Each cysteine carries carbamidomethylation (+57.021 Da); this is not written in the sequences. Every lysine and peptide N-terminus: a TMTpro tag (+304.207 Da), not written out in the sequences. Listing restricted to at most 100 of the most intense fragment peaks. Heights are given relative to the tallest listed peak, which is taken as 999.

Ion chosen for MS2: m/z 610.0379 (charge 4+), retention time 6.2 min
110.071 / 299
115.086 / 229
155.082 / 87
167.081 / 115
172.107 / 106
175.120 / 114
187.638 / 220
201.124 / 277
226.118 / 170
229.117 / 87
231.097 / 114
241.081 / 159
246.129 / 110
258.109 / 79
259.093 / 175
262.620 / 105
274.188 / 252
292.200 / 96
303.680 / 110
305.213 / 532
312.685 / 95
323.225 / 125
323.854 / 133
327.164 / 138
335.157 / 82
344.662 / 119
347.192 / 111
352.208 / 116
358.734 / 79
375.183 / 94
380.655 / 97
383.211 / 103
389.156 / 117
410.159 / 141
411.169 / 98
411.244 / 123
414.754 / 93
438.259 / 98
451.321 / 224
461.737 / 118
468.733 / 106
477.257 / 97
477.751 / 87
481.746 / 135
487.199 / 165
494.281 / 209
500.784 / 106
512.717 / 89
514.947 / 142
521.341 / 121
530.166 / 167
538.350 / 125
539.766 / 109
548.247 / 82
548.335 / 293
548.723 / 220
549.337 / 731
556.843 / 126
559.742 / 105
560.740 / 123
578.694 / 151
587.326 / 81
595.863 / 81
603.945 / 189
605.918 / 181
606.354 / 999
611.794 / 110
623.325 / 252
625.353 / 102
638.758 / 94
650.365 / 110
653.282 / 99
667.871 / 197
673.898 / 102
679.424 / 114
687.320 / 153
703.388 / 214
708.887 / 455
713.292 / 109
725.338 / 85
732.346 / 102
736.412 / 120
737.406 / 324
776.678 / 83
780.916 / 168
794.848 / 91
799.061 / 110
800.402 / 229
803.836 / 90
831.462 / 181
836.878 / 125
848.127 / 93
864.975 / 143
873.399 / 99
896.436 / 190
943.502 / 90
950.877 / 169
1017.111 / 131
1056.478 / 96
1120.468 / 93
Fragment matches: b3 = 606.354, b2 = 549.337, tag ion = 305.213, imm(H) = 110.071, y5-CH4SO = 623.325, y2 = 274.188, y6 = 800.402, y4-CH4SO = 494.281, y7-CH4SO = 896.436, b5 = 831.462, int VEEE = 487.199, y5 = 687.320, y8²⁺ = 560.740, y3 = 411.244, a2 = 521.341, y6-CH4SO = 736.412, y1 = 175.120, y8 = 1120.468, y12²⁺ = 803.836, y5-H2O²⁺ = 335.157
Assignment: PFGPQVEEECCLEM[Oxidation]HVR
Match confidence: 99%
Other possibilities: none found
Modifications: oxidation on M14
Formula: C97[13C]7H162N26[15N]2O33S3
Intensity explained: 32%
From protein: Protein-arginine deiminase type-2 (PADI2, Q9Y2J8)
Protein positions: 603-619
Species: Homo sapiens
Precursor neutral mass: 2436.122 Da
Order not shown by the fragments: P1-F2, P4-Q5, V6-E9, E13-M14

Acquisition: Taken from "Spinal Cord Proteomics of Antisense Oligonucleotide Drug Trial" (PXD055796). Taxonomy: Homo sapiens. Sample details: run type: fraction series; material: spinal cord tissue; extract: high-pH reversed-phase peptide fraction; fraction: 57. Enzymatic digestion was performed using trypsin. Acquired on Orbitrap Astral with HCD.